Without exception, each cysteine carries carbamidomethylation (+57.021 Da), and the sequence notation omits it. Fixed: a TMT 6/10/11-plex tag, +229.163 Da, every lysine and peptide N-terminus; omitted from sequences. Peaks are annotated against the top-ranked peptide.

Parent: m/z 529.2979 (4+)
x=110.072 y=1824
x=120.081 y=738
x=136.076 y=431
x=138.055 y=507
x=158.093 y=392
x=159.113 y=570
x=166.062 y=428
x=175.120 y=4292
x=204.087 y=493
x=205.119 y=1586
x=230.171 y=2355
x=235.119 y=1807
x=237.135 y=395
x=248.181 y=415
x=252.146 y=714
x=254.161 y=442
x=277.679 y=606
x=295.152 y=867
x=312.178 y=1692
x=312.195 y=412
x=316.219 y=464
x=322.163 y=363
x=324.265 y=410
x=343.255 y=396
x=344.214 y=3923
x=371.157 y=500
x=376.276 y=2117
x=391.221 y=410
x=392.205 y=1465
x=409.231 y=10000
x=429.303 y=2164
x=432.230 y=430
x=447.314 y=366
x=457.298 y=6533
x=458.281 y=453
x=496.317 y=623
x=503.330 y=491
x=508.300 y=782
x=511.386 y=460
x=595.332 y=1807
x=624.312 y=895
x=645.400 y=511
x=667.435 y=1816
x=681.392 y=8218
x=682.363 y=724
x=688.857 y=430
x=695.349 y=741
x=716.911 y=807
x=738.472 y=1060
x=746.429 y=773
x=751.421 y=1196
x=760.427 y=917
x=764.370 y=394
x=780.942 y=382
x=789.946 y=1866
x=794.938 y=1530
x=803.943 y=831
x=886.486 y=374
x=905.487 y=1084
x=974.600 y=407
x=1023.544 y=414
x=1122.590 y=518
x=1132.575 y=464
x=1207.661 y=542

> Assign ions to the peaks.
175.120 = y(1) +R; 312.178 = y(2) +H; 409.231 = y(3) +P; 205.119 = y(3)²⁺; 508.300 = y(4) +V; 595.332 = y(5) +S; 682.363 = y(6) +S; 688.857 = y(13)²⁺; 344.214 = b(1) +N; 457.298 = b(2) +I; 667.435 = b(4) +PL; 738.472 = b(5) +A; 496.317 = b(7)²⁺ +PR; 681.392 = b(11)²⁺; 716.911 = b(12)²⁺ +A; 760.427 = b(13)²⁺ +S; 803.943 = b(14)²⁺ +S; 158.093 = y(1)-NH3; 295.152 = y(2)-NH3; 391.221 = y(3)-H2O; 392.205 = y(3)-NH3; 974.600 = b(7)-NH3; 751.421 = b(13)-H2O²⁺; 794.938 = b(14)-H2O²⁺; 316.219 = a(1); 429.303 = a(2); 235.119 = int PH; 254.161 = int PR; 371.157 = int PGTN[Deamidated]; 624.312 = int PRPGTN[Deamidated]; 110.072 = imm. H; 230.171 = intact tag

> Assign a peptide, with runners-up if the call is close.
{"NIPLAPRPGTN[Deamidated]ASSVPHR": 0.99}

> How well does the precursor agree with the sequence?
By calculation the m/z is 529.2972, which means an error of +1.4 ppm.

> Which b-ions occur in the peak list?
b1, b2, b4, b5, b7, b11, b12, b13 and b14.